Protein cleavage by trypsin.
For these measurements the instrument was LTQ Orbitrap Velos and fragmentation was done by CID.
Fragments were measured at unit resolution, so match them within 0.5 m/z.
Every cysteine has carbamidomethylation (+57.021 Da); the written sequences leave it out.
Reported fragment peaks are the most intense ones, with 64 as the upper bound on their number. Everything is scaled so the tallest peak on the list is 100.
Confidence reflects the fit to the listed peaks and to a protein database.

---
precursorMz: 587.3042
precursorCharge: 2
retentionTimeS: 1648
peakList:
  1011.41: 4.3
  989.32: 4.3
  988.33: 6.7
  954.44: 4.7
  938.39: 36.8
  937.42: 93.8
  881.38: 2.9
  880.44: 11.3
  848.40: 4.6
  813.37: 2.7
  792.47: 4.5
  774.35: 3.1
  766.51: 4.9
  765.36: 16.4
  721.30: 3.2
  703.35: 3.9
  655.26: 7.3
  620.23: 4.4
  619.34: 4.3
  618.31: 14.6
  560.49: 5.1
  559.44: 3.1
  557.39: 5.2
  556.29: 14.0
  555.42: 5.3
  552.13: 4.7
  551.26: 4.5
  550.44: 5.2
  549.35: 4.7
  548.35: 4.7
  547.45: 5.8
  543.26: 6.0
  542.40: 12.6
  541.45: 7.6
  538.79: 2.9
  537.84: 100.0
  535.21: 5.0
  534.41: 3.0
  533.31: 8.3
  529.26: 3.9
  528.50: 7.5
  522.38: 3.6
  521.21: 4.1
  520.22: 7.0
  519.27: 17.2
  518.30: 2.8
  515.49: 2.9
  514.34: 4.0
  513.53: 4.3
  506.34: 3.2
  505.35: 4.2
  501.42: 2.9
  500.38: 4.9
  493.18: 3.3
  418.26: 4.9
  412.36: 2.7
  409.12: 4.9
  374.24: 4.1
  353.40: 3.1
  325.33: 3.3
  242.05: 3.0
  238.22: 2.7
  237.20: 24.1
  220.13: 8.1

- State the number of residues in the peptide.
  It contains 11 residues.

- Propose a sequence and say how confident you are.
  VHGDFVTAATR
Estimated confidence: 99%

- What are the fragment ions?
  * 237.20 = b2
* 409.12 = b4
* 418.26 = y4
* 519.27 = y5
* 520.22 = y5 iso1
* 537.84 = y10^2
* 556.29 = b5
* 557.39 = b5 iso1
* 618.31 = y6
* 619.34 = y6 iso1
* 655.26 = b6
* 765.36 = y7
* 766.51 = y7 iso1
* 880.44 = y8
* 881.38 = y8 iso1
* 937.42 = y9
* 938.39 = y9 iso1

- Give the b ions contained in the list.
  b2, b4, b5 and b6.